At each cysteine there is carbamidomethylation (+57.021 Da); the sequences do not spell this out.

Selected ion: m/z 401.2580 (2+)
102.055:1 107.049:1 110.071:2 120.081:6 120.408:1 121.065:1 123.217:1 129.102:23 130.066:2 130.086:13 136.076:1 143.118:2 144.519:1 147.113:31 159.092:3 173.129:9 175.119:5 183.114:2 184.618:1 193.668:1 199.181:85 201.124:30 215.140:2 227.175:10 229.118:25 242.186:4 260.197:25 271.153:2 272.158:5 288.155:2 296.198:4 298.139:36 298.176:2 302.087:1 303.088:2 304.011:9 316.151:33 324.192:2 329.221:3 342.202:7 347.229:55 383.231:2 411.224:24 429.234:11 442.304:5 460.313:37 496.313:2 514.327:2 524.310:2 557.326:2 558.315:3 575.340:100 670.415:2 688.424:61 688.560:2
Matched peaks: y1 at 147.113, y2 at 260.197, y3 at 347.229, y4 at 460.313, y5 at 575.340, y6 at 688.424, b2 at 227.175, b3 at 342.202, y1-H2O at 129.102, y1-NH3 at 130.086, y2-H2O at 242.186, y3-H2O at 329.221, y4-H2O at 442.304, y5-H2O at 557.326, y5-NH3 at 558.315, y6-H2O at 670.415, b3-H2O at 324.192, b5-H2O at 524.310, a2 at 199.181, int(IS-CO) at 173.129, int(IS-H2O) at 183.114, int(IS) at 201.124, int(ID) at 229.118, int(DIS-H2O) at 298.139, int(DIS) at 316.151, int(IDIS) at 429.234
Assignment: IIDISLK
How sure: very likely
Could also be: ILDISLK [long shot]
Modified residues: none; Molecular formula: C37H68N8O11; Matched intensity: 87%; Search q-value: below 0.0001; Neutral mass: 800.501 Da

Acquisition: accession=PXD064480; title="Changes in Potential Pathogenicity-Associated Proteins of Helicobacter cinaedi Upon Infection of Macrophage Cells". Sample source (organism): Helicobacter cinaedi CCUG 18818 = ATCC BAA-847. Conditions of this sample: strain: ATCC BAA-847. The digestion used trypsin. The instrument was Q Exactive HF.